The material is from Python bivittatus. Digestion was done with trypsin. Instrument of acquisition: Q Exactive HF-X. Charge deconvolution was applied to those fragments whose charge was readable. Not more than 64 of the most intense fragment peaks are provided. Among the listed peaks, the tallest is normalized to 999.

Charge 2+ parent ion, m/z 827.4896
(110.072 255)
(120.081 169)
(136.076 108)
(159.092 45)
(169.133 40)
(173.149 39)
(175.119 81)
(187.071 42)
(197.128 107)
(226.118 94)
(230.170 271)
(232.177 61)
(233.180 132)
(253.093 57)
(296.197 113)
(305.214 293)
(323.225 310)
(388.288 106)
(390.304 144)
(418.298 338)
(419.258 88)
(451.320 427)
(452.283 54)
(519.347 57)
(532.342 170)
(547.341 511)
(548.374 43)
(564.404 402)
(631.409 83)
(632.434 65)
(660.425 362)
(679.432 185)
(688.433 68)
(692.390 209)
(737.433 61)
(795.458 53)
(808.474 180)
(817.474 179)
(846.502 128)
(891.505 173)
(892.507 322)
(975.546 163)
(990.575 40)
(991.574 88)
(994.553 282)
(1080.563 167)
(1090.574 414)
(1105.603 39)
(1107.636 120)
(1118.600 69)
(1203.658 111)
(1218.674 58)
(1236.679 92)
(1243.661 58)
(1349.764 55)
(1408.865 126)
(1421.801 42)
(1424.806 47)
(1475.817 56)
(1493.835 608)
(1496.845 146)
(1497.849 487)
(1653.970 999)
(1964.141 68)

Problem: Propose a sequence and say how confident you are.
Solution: [TMTpro]-LEIWEDLK[TMTpro] (almost certain, 99%)

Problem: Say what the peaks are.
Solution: 159.092 is imm. W, 305.214 is cleaved tag, 390.304 is a1, 418.298 is b1, 451.320 is y1, 519.347 is a2, 547.341 is b2, 564.404 is y2, 632.434 is a3, 660.425 is b3, 679.432 is y3, 808.474 is y4, 846.502 is b4, 975.546 is b5, 994.553 is y5, 1090.574 is b6, 1107.636 is y6, 1203.658 is b7, 1218.674 is y7-H2O, 1236.679 is y7, 1653.970 is parent

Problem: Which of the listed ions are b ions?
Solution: b1, b2, b3, b4, b5, b6 and b7.

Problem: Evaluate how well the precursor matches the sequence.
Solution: The theoretical m/z is 827.4890, which gives an error of +0.7 ppm.